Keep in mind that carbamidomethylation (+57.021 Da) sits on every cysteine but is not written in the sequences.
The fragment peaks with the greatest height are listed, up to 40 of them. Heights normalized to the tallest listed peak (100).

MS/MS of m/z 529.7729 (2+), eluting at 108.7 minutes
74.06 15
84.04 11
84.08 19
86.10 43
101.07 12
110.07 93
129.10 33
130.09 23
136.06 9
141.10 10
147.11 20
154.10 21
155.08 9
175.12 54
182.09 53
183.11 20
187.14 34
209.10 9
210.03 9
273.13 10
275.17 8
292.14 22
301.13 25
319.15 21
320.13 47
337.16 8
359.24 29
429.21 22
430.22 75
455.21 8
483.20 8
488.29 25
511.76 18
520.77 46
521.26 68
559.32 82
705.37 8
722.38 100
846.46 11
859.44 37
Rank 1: QAHYAEALR (near certain, 99%)
Modified residues: none | Molecular formula: C46H71N15O14 | Calculated mass: 1057.5305 Da | Error: +0.7 ppm | Matched intensity: 73% | Precursor neutral mass: 1057.531 Da
Ion assignments:
y6	722.38
immonium H	110.07
y5	559.32
y7(2+)	430.22
prec-NH3(2+)	521.26
y1	175.12
b2-H2O	182.09
b3-NH3	320.13
prec-H2O(2+)	520.77
immonium L/I	86.10
y7	859.44
y3	359.24
y4	488.29
int. HY	301.13
b3-H2O	319.15
a1	101.07
immonium E-H2O	84.04
int. HY-CO	273.13
int. AH	209.10
b4-NH3	483.20
b3	337.16

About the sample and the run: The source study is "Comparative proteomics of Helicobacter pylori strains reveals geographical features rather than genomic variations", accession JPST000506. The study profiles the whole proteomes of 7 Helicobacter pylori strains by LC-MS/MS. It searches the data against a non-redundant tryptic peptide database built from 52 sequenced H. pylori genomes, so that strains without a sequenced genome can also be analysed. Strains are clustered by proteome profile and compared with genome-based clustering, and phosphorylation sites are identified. Conditions of this sample: organism: Helicobacter pylori. The enzyme used for digestion was trypsin.